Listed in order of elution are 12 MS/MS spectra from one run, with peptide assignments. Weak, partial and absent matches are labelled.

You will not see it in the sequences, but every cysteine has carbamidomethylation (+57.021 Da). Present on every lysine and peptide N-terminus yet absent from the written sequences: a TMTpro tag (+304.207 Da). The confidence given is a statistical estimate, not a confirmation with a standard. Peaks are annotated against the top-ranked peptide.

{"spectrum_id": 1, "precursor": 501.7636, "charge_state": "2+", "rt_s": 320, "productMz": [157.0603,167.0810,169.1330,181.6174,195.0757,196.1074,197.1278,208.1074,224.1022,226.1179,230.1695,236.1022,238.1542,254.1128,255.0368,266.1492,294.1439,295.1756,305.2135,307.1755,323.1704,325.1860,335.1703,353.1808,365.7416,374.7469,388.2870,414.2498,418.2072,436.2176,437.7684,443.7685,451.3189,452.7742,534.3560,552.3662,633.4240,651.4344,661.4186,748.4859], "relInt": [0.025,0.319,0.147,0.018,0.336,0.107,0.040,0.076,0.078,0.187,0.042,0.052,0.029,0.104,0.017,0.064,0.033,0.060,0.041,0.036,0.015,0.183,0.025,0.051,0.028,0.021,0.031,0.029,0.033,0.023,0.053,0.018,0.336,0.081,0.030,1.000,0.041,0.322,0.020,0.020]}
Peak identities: none
Putative IDs: no reliable match

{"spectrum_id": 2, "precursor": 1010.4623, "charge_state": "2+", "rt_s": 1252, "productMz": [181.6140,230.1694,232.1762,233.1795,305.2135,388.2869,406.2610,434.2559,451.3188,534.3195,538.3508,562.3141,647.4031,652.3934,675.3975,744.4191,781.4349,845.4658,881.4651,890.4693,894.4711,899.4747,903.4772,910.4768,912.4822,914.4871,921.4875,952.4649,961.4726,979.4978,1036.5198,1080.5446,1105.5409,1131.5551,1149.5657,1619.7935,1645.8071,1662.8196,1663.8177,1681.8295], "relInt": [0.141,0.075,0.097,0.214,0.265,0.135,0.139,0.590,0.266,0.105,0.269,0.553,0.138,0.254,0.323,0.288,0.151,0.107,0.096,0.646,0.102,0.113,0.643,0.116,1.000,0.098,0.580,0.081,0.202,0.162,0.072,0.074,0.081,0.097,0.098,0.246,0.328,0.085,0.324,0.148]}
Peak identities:
305.2135	tag ion
406.2610	a1
434.2559	b1
451.3188	y1
534.3195	a2
538.3508	y2
562.3141	b2
647.4031	a3
652.3934	y3
675.3975	b3
744.4191	b4-H3PO4
781.4349	y4
845.4658	b5-H3PO4
910.4768	y5
961.4726	parent-H3PO4^2+
979.4978	y6-H3PO4
1080.5446	y7-H3PO4
Putative IDs: {"EQLS(ph)TS(ph)EENSK": "firm, 98%"}
Matched intensity: 42% | Bonds covered: 8 of 10 | From protein: Alpha-S2-casein (CSN1S2, P02663) | Residues: 141-151 | Taxon: Bos taurus

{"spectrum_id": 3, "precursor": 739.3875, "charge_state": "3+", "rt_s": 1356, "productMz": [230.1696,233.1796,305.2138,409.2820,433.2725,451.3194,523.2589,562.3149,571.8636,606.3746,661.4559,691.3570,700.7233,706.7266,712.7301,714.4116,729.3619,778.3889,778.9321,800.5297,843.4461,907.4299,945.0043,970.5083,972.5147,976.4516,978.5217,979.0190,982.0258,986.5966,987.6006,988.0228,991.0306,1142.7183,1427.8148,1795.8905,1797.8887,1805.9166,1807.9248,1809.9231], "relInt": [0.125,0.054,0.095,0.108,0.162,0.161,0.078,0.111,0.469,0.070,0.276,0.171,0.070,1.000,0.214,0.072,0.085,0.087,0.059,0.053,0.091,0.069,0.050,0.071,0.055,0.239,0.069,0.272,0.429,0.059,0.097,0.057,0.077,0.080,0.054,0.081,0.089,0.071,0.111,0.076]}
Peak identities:
305.2138	tag ion
409.2820	y4^2+
433.2725	b1
451.3194	y1
562.3149	b2
571.8636	y7^2+
606.3746	y8-H3PO4^2+
661.4559	y3
691.3570	b3
706.7266	parent-H3PO4^3+
714.4116	y10-H3PO4^2+
729.3619	b10-H3PO4^2+
778.3889	b4
778.9321	y11-H3PO4^2+
800.5297	y4-NH3
843.4461	y12-H3PO4^2+
907.4299	b5
976.4516	b6-H3PO4
1142.7183	y7
1427.8148	y10-H3PO4
Putative IDs: {"QEESES(ph)PVERPLK": "firm, 99%"}
Matched intensity: 61% | Bonds covered: 9 of 12 | From protein: SRSF protein kinase 1 (SRPK1, Q96SB4) | Residues: 306-318 | Taxon: Homo sapiens

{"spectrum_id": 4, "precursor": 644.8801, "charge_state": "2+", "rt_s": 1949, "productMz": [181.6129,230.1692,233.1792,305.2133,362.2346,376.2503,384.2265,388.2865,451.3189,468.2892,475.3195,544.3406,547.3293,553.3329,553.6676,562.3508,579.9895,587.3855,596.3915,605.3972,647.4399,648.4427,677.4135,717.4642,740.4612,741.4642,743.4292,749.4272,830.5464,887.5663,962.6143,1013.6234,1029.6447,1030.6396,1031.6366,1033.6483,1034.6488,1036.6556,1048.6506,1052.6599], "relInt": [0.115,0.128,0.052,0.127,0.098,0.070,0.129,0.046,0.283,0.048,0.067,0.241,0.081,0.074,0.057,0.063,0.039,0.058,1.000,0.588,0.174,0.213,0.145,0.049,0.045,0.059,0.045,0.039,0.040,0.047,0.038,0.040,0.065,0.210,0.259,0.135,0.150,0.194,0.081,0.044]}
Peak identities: none
Putative IDs: unassigned

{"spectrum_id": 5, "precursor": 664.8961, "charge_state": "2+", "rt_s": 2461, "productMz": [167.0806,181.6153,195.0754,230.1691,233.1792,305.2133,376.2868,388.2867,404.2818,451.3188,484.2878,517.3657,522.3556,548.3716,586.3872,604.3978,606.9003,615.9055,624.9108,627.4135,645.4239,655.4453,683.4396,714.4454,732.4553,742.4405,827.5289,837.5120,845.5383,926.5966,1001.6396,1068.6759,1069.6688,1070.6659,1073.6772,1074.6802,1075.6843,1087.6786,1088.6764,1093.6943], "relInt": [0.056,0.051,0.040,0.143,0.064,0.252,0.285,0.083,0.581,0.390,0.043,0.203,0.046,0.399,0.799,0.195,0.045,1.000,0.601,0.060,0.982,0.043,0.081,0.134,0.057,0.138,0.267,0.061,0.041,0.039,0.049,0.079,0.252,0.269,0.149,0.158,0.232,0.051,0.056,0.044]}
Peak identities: none
Putative IDs: no confident match

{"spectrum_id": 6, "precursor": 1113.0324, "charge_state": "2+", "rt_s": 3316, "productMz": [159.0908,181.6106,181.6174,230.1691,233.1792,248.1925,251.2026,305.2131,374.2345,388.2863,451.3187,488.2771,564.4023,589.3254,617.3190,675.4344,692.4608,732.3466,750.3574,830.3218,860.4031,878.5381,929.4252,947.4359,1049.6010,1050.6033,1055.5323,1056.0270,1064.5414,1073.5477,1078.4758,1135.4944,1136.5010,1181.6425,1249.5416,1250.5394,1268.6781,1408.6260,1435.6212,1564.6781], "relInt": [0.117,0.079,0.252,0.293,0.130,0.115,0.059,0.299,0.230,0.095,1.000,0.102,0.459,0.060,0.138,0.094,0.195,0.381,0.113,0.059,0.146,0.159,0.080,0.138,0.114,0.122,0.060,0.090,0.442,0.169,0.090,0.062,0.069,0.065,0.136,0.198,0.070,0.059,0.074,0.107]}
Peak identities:
159.0908	imm W
305.2131	tag ion
451.3187	y1
488.2771	b2-H3PO4
564.4023	y2
617.3190	b3-H3PO4
675.4344	y3-NH3
692.4608	y3
732.3466	b4-H3PO4
830.3218	b4
860.4031	b5-H3PO4
878.5381	y4
947.4359	b6-H3PO4
1049.6010	y6
1050.6033	y6 isotope
1078.4758	b7-H3PO4
1135.4944	b8-H3PO4
1136.5010	b8-H3PO4 isotope
1249.5416	b9-H3PO4
1250.5394	b9-H3PO4 isotope
1435.6212	b10-H3PO4
Putative IDs: {"S(ph)NEDQSMGNWQIK": "firm, 99%"}
Matched intensity: 62% | Bonds covered: 6 of 12 | From protein: Prelamin-A/C (LMNA, P02545) | Residues: 458-470 | Taxon: Homo sapiens

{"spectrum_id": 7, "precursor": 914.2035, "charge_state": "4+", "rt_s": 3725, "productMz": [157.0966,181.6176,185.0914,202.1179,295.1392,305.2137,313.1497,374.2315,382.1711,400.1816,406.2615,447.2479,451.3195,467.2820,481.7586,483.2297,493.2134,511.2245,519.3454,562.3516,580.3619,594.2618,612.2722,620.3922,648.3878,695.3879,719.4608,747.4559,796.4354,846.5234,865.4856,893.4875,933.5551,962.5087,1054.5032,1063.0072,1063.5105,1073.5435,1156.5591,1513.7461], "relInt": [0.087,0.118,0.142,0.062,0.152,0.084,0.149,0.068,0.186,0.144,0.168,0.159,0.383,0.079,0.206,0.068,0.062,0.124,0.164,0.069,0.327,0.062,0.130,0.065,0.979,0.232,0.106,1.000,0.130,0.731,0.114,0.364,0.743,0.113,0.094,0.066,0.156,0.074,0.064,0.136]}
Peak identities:
157.0966	internal SP-CO
185.0914	internal SP
295.1392	internal PSQ-H2O
305.2137	tag ion
313.1497	internal PSQ
400.1816	internal SPSQ
406.2615	b1
447.2479	y5^2+
451.3195	y1
481.7586	y6-H3PO4^2+
519.3454	b2
562.3516	y2-H2O
580.3619	y2
620.3922	a3
648.3878	b3
695.3879	y3
719.4608	a4
747.4559	b4
796.4354	y4
846.5234	b5
893.4875	y5
933.5551	b6
962.5087	y6-H3PO4
1063.0072	y17-H3PO4^2+
1063.5105	y17-H3PO4^2+ isotope
1513.7461	y10-H3PO4
Putative IDs: {"TLEVVSPSQSVTGSAGHTPYYQS(ph)PTDEK": "firm, 99%"}
Matched intensity: 84% | Bonds covered: 11 of 27 | From protein: Microtubule-associated protein 1B (MAP1B, P46821) | Residues: 1317-1344 | Taxon: Homo sapiens

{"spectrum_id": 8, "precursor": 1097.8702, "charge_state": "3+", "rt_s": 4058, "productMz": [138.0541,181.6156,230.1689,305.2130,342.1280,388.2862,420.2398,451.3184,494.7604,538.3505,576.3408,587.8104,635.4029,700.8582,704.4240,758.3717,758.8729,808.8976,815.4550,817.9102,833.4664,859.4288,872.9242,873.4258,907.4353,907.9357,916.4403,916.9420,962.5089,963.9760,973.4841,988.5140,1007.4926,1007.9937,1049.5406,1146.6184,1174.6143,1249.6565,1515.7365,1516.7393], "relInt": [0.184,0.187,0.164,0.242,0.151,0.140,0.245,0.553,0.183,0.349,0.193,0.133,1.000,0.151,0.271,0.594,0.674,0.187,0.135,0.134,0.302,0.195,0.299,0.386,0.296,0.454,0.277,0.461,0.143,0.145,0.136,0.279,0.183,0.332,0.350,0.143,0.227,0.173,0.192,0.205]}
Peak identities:
305.2130	tag ion
342.1280	internal PED
420.2398	b1
451.3184	y1
494.7604	b5^2+
538.3505	y2
576.3408	b2
587.8104	b7^2+
635.4029	y3
700.8582	b9^2+
704.4240	y4-H3PO4
758.3717	b10^2+
758.8729	b10^2+ isotope
808.8976	b11^2+
833.4664	y5-H3PO4
872.9242	b12^2+
873.4258	b12^2+ isotope
907.4353	b13-H2O^2+
907.9357	b13-H2O^2+ isotope
916.4403	b13^2+
916.9420	b13^2+ isotope
962.5089	y6-H3PO4
963.9760	b14-H2O^2+
988.5140	b5
1007.4926	b15-H2O^2+
1007.9937	b15-NH3^2+
1049.5406	y7-H3PO4
1146.6184	a7
1174.6143	b7
1249.6565	y9-H3PO4
1515.7365	b10
1516.7393	b10 isotope
Putative IDs: {"DRWPEVSPEDTQSLSLSEES(ph)PSK": "firm, 98%"}
Matched intensity: 88% | Bonds covered: 12 of 22 | From protein: Microtubule-associated protein 1A (MAP1A, P78559) | Residues: 1184-1206 | Taxon: Homo sapiens

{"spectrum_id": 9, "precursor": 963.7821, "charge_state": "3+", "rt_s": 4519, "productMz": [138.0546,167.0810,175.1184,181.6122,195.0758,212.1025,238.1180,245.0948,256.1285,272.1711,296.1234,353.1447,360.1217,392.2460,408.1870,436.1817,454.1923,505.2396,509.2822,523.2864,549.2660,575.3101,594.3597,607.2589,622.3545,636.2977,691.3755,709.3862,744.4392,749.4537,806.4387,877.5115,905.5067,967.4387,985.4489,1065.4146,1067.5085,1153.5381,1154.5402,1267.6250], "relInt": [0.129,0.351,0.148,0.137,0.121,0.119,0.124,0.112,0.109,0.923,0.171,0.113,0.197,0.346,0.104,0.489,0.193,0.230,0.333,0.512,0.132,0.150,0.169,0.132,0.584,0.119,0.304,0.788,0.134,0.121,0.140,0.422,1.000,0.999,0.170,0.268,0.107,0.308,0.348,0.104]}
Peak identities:
175.1184	y1
212.1025	internal PN
238.1180	internal PTG-H2O
256.1285	internal PTG
272.1711	y2
392.2460	b1
509.2822	y5-H3PO4
523.2864	b2
594.3597	a3
607.2589	y5
622.3545	b3
691.3755	b4-H2O
709.3862	b4
806.4387	b5
877.5115	a6
905.5067	b6
967.4387	y9-H3PO4
1065.4146	y9
1153.5381	y11-H3PO4
1154.5402	y11-H3PO4 isotope
Putative IDs: {"SMVSPVPS(ph)PTGTISVPNSCPAS(ph)PR": "fair, 75%", "SMVSPVPSPTGT(ph)ISVPNSCPAS(ph)PR": "speculative, 5%", "SMVSPVPSPT(ph)GTISVPNSCPAS(ph)PR": "speculative, 5%"}
The fragments leave the site open.
From protein: Forkhead box protein K1 (FOXK1, P85037) | Residues: 236-259 | Taxon: Homo sapiens

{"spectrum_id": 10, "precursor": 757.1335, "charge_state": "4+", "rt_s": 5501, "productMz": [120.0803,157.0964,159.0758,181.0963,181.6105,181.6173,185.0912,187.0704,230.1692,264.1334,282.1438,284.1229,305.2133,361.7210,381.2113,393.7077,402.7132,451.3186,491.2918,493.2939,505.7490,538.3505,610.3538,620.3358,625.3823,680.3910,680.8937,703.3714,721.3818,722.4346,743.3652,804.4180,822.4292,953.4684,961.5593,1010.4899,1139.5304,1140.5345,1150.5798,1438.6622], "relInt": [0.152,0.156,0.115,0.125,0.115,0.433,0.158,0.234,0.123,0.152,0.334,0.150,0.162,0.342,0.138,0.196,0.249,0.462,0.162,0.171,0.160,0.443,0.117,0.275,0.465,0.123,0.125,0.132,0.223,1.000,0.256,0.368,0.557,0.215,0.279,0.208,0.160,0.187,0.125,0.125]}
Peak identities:
157.0964	internal VG
159.0758	internal AS
185.0912	internal PS
187.0704	internal GE
305.2133	tag ion
361.7210	y4^2+
451.3186	y1
491.2918	b1
538.3505	y2
620.3358	b2
625.3823	y3
680.3910	y11-H3PO4^2+
680.8937	y11-H3PO4^2+ isotope
703.3714	b3-H2O
721.3818	b3
722.4346	y4
804.4180	b4-H2O
822.4292	b4
953.4684	b5
961.5593	y7-H3PO4
1010.4899	b6
1139.5304	b7
1140.5345	b7 isotope
Putative IDs: {"WETTMGEASASIPTTVGS(ph)LPSSK": "fair, 80%", "WETTMGEASASIPTT(ph)VGSLPSSK": "speculative, 10%", "WETTMGEASASIPT(ph)TVGSLPSSK": "speculative, 5%"}
The fragments leave the site open.
From protein: Hamartin (TSC1, Q92574) | Residues: 1063-1085 | Taxon: Homo sapiens

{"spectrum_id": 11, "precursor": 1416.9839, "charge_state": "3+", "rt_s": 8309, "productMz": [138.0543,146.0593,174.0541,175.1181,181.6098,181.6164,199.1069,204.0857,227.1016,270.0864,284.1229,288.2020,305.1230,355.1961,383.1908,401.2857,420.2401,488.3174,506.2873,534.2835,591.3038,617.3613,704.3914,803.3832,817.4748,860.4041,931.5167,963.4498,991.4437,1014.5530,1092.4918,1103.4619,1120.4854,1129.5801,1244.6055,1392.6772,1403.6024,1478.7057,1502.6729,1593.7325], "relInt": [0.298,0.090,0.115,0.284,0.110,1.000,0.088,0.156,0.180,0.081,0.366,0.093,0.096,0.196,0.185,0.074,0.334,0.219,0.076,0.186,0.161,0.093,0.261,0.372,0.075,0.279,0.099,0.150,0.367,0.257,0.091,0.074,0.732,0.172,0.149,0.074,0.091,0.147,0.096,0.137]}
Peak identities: none
Putative IDs: none found

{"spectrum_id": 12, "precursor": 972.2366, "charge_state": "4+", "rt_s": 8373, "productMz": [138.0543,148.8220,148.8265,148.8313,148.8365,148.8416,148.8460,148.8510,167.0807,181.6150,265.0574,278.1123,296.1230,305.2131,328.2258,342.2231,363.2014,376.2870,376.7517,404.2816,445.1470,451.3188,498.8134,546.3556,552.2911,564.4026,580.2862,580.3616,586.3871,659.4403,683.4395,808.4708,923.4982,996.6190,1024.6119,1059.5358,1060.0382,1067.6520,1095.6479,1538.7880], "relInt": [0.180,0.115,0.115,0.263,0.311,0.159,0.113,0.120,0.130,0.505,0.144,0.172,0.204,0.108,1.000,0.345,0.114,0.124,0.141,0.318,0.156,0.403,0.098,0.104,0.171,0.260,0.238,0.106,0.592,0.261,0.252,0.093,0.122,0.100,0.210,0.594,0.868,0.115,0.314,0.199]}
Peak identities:
305.2131	tag ion
376.2870	a1
404.2816	b1
451.3188	y1
564.4026	y2
580.2862	internal PPTFH
586.3871	b3-H3PO4
683.4395	b4-H3PO4
808.4708	y4
923.4982	y5
1024.6119	b7-H3PO4
1059.5358	y15^2+
1060.0382	y15^2+ isotope
1095.6479	b8-H3PO4
1538.7880	y10
Putative IDs: {"VIS(ph)PPPFAPS(ph)PTLPPTFHPEEFLDEDLK": "fair, 80%", "VIS(ph)PPPFAPSPT(ph)LPPTFHPEEFLDEDLK": "speculative, 10%"}
The fragments leave the site open.
From protein: Roquin-1 (RC3H1, Q5TC82) | Residues: 770-797 | Taxon: Homo sapiens

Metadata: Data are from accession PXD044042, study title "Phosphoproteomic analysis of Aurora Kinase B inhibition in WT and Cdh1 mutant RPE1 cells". The sample analysed here came from Homo sapiens. Recorded for this sample: strain: RPE1; material: cells; tmt mix: wild type and Cdh1 mutant, barasertib and untreated. Peptides were produced with trypsin as the protease. Run on Orbitrap Eclipse, fragmented with HCD.